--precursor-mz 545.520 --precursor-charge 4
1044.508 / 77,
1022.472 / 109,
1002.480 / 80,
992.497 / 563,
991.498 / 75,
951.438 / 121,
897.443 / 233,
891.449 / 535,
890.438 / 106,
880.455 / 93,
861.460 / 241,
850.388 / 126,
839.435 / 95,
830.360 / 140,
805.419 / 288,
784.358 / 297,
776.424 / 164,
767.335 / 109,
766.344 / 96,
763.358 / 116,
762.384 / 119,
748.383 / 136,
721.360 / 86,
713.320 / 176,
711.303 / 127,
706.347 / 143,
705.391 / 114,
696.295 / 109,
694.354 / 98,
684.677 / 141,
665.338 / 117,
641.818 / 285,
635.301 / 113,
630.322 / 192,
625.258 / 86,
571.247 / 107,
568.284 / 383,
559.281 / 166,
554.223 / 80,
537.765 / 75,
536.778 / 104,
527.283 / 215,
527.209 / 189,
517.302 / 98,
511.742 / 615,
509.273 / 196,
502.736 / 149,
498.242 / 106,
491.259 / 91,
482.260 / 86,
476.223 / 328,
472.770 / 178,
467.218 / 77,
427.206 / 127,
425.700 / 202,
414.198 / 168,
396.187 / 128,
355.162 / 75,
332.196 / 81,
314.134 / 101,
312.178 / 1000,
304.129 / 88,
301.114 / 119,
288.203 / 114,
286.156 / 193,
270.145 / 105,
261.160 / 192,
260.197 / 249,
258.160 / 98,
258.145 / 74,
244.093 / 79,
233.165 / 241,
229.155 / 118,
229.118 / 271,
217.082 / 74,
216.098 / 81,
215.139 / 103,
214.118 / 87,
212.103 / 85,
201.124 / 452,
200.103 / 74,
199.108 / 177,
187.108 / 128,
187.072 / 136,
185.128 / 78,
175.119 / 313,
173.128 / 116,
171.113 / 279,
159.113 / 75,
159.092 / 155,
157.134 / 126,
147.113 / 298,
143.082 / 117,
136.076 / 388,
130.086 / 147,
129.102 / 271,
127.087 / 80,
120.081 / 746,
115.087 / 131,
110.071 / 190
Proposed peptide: AAGAGNEAAALFLATSGAHAN(deam)HR
Estimated probability: 99%
PTMs: deamidation on N21; Molecular formula: C92H143N31O31; Calculated mass: 2178.0566 Da; Bonds covered: 16 of 22; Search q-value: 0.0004; Measured neutral mass: 2178.051 Da; Order not fixed by the main ion series: A4-E7, G17-A18
Peaks accounted for:
ion	m/z
immonium H	110.07
a2	115.09
immonium F	120.08
b2	143.08
AL-CO internal	157.13
y1	175.12
AL internal	185.13
AN(deam) internal	187.07
b3	200.10
AAA internal	214.12
SGA internal	216.10
LF-CO internal	233.17
NE internal	244.09
LF internal	261.16
GNE internal	301.11
y2	312.18
ALF internal	332.20
y8++	425.70
y3	427.21
y9-H2O++	467.22
y9++	476.22
y4	498.24
y10-H2O++	502.74
y10++	511.74
b7-NH3	554.22
y11-H2O++	559.28
y11++	568.28
b7	571.25
b8-NH3	625.26
y5	635.30
y12++	641.82
b9-NH3	696.30
b9	713.32
y7	763.36
b10-H2O	766.34
b10-NH3	767.34
b10	784.36
y8	850.39
b11	897.44
y9	951.44
y10	1022.47
b12	1044.51

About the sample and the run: The material is from Mus musculus. Sample details: strain: Min6; material: pancreatic beta cell line cells; treatment: anti-Flag pull-down; extract: Flag immunoprecipitation eluate. The digest was prepared with trypsin. Instrument: Orbitrap Fusion Lumos (fragmentation by HCD).